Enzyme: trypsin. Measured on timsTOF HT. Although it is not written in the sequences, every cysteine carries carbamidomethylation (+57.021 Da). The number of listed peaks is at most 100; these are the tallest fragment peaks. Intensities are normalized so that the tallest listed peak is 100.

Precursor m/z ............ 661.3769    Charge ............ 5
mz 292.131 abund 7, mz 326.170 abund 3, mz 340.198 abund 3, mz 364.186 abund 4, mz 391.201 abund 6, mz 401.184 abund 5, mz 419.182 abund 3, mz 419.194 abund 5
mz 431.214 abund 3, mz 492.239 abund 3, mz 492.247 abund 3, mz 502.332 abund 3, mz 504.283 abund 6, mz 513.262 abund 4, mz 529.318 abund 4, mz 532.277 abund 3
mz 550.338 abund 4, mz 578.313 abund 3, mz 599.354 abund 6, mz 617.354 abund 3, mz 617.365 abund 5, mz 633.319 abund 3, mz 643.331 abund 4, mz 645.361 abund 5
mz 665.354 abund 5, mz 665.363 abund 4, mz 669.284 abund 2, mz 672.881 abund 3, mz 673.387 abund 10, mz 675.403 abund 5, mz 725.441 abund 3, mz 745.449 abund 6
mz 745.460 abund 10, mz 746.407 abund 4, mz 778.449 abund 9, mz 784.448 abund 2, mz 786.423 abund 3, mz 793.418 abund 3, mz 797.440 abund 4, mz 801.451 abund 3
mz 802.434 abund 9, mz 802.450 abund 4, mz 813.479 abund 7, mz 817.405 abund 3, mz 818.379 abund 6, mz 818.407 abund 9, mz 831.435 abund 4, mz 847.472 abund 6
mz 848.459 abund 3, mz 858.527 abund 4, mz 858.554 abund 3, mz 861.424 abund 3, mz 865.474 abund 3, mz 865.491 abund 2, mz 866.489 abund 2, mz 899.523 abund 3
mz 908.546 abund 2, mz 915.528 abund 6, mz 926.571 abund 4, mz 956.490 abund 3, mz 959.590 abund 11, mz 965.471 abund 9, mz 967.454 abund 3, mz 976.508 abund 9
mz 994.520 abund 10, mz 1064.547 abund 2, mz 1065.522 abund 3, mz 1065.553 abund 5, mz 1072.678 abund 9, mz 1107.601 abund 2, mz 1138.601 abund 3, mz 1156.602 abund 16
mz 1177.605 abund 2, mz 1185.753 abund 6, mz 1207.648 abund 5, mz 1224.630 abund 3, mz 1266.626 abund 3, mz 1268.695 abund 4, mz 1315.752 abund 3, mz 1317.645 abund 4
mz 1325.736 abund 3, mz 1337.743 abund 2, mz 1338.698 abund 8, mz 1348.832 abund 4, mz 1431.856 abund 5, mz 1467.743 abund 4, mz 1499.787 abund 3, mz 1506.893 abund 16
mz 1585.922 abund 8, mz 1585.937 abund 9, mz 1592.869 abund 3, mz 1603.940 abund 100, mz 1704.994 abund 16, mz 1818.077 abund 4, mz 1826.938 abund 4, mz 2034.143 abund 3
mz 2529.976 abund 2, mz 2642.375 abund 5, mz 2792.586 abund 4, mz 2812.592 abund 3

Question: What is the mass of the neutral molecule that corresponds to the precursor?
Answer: Subtract 1.00728 from the m/z and multiply the result by 5: 3301.848 Da.

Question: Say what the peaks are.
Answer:
* 502.332 = y(4)
* 617.365 = y(5) +D
* 745.460 = y(6) +K
* 858.554 = y(7) +I
* 959.590 = y(8) +T
* 1072.678 = y(9) +L
* 1185.753 = y(10) +I
* 1348.832 = y(11) +Y
* 725.441 = y(12)++ +T
* 1506.893 = y(13) +G
* 1603.940 = y(14) +P
* 1704.994 = y(15) +T
* 1818.077 = y(16) +L
* 2034.143 = y(18) +SE
* 364.186 = b(3) +SIY
* 492.247 = b(4) +Q
* 831.435 = b(7) +PNK
* 1156.602 = b(10) +PID
* 599.354 = y(5)-H2O
* 1431.856 = y(12)-H2O
* 745.449 = y(13)-NH3++
* 1585.937 = y(14)-H2O
* 1138.601 = b(10)-H2O
* 1338.698 = b(12)-H2O
* 1467.743 = b(13)-H2O
* 292.131 = internal YQ
* 326.170 = internal PID
* 340.198 = internal PNK
* 419.194 = internal PGTY
* 431.214 = internal SELT
* 532.277 = internal PGTYI
* 550.338 = internal PNKPI
* 645.361 = internal PGTYIL
* 665.363 = internal PNKPID

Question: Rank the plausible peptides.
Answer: SIYQPNKPIDISELTPGTYILTIKDKNIK (99%)

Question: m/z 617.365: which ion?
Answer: The signal at m/z 617.365 corresponds to y(5), namely the last 5 residues (DKNIK), charge 1+.

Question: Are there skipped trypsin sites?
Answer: 2 missed, following K24 and K26.